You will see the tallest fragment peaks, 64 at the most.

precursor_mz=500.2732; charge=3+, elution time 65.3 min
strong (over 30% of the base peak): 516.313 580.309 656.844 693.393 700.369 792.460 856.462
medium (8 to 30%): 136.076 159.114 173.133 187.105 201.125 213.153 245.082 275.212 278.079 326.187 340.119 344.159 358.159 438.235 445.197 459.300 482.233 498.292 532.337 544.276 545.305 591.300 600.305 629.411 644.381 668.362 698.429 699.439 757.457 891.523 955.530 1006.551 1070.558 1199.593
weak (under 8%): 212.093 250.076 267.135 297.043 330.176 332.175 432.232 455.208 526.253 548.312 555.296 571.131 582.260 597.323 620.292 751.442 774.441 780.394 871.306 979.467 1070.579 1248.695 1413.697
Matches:
1. VSLEDVYLGTM[+15.9949]KK | 0.99
Mods: oxidation on M11; Molecular formula: C66H111N15O22S; Precursor error: +15.3 ppm; Intensity explained: 62%; Backbone bonds with an ion: 9 of 12; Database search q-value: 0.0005; Neutral mass: 1497.798 Da; Residues the ladder does not order: G9-M11
Marked peaks: {"275.212": "y_2", "580.309": "y_5", "693.393": "y_6", "856.462": "y_7", "955.530": "y_8", "1070.558": "y_9", "1199.593": "y_10", "600.305": "y_10++", "656.844": "y_11++", "438.235": "y_11+++", "700.369": "y_12++", "187.105": "b_2", "516.313": "y_5-CH4SO", "792.460": "y_7-CH4SO", "591.300": "y_10-H2O++", "1248.695": "y_11-CH4SO", "668.362": "y_12-CH4SO++", "526.253": "b_5-H2O", "159.114": "a_2", "201.125": "internal-SL", "358.159": "internal-LED", "445.197": "internal-SLED", "136.076": "imm. Y"}

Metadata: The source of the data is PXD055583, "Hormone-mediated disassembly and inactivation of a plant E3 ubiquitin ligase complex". The sample material stems from Arabidopsis thaliana. The digest was prepared with trypsin. Mass spectrometer used: TripleTOF 5600.